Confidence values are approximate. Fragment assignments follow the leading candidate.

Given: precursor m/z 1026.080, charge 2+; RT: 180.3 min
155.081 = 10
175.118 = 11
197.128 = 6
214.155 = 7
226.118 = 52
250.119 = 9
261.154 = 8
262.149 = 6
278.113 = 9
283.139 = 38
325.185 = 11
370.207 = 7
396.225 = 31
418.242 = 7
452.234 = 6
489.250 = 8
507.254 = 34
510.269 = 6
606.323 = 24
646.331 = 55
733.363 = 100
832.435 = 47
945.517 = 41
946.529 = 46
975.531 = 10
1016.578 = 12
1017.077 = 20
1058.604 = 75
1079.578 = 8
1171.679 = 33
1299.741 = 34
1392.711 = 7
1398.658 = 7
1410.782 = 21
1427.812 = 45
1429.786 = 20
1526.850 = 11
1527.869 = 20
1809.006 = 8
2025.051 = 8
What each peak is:
internal-GP	155.081
y1	175.118
a2	214.155
internal-PQ	226.118
y2	262.149
internal-GPQ	283.139
internal-PQV	325.185
internal-QQI	370.207
b4	396.225
y4	418.242
b5-NH3	507.254
b6-NH3	606.323
y6	646.331
y7	733.363
y8	832.435
y9	945.517
b9-NH3	975.531
precursor-H2O++	1016.578
precursor-NH3++	1017.077
y10	1058.604
y11	1171.679
y12	1299.741
y13-NH3	1410.782
y13	1427.812
y14	1526.850
y17	1809.006
Putative peptide: QLGPQVQQIILVSPMGVSR with an M+1 precursor, 0.90
Mods: none | Chemical formula: C90H156N26O26S | Bond coverage: 14 of 18 | Protein match: General vesicular transport factor p115 (USO1, O60763) | Species: Homo sapiens

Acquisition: Organism: Homo sapiens. Experimental condition: material: colon mucosa biopsy (sigmoid); clinical group: healthy control; method: nanoLC C18, Q Exactive Plus, positive DDA, label-free. enzyme=trypsin. Fragmented by HCD.